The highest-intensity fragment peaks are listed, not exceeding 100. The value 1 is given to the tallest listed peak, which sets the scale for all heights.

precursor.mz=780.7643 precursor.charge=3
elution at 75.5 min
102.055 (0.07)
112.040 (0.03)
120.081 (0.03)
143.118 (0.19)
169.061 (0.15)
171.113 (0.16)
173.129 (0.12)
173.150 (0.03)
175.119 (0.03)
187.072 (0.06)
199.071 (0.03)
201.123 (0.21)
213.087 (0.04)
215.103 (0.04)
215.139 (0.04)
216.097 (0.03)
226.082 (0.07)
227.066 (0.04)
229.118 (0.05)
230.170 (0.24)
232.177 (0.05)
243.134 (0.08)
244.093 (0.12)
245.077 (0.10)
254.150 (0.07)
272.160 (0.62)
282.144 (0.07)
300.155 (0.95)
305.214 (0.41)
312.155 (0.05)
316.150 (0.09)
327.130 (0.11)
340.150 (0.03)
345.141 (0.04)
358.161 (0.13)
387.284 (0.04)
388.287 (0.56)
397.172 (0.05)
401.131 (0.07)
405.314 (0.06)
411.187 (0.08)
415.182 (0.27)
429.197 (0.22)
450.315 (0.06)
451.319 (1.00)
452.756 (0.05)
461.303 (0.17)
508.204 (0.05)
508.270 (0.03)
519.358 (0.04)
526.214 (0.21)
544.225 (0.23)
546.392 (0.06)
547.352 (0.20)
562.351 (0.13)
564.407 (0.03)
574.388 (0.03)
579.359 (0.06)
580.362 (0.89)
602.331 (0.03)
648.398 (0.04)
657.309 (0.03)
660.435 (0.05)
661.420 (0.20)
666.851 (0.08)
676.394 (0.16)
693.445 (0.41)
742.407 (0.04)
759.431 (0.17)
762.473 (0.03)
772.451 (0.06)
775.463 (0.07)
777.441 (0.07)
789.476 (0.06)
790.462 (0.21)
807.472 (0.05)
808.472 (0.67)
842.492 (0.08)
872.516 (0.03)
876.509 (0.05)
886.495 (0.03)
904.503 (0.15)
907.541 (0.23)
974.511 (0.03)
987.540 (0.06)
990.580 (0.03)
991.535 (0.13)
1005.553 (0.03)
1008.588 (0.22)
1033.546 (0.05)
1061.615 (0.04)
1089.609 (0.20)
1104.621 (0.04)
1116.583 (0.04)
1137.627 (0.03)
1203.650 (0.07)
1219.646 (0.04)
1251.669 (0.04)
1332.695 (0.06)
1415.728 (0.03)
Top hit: [Acetyl]-SGLEDIK[TMTpro]NETVDLEK[TMTpro] (high)
Modified residues: acetylation on the N-terminus, a TMTpro tag on K7 and a TMTpro tag on K15; Molecular formula: C89[13C]14H172N20[15N]4O36; Calculated monoisotopic mass: 2339.2717 Da; Precursor mass error: -0.3 ppm; Cleavages seen: 13 of 14; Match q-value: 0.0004; Source protein: ATPase 1, plasma membrane-type (AHA1, P20649); Position in protein: 2-16; Observed mass: 2339.271 Da; Stretches of unproven order: S1-G2
Matched peaks: 102.055 (a1) | 143.118 (int. GL-CO) | 169.061 (b2-H2O) | 171.113 (int. GL) | 173.129 (int. TV-CO) | 187.072 (b2) | 201.123 (int. TV) | 215.103 (int. VD) | 215.139 (int. LE-CO) | 216.097 (int. NE-CO) | 226.082 (int. NE-H2O) | 227.066 (int. ED-H2O) | 229.118 (int. DI) | 243.134 (int. LE) | 244.093 (int. NE) | 245.077 (int. ED) | 272.160 (a3) | 282.144 (b3-H2O) | 300.155 (b3) | 305.214 (cleaved tag) | 316.150 (int. TVD) | 327.130 (int. NET-H2O) | 340.150 (int. LED-H2O) | 345.141 (int. NET) | 358.161 (int. LED) | 411.187 (b4-H2O) | 415.182 (int. GLED) | 429.197 (b4) | 451.319 (y1) | 519.358 (int. K[TMTpro]N-CO) | 526.214 (b5-H2O) | 544.225 (b5) | 546.392 (int. IK[TMTpro]) | 547.352 (int. K[TMTpro]N) | 562.351 (y2-H2O) | 580.362 (y2) | 602.331 (b8++) | 657.309 (b6) | 660.435 (int. IK[TMTpro]N) | 661.420 (int. DIK[TMTpro]) | 666.851 (b9++) | 676.394 (int. K[TMTpro]NE) | 693.445 (y3) | 775.463 (int. DIK[TMTpro]N) | 777.441 (int. K[TMTpro]NET) | 789.476 (int. IK[TMTpro]NE) | 790.462 (y4-H2O) | 808.472 (y4) | 842.492 (y9++) | 907.541 (y5) | 990.580 (y6-H2O) | 1008.588 (y6) | 1061.615 (a7) | 1089.609 (b7) | 1137.627 (y7) | 1203.650 (b8) | 1251.669 (y8) | 1332.695 (b9) | 1415.728 (b10-H2O)

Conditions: The sample was sourced from Arabidopsis thaliana. Conditions of this sample: material: seedlings; medium: MS solid medium. Digest: trypsin. MS2 spectra: HCD, acquired on Q Exactive HF.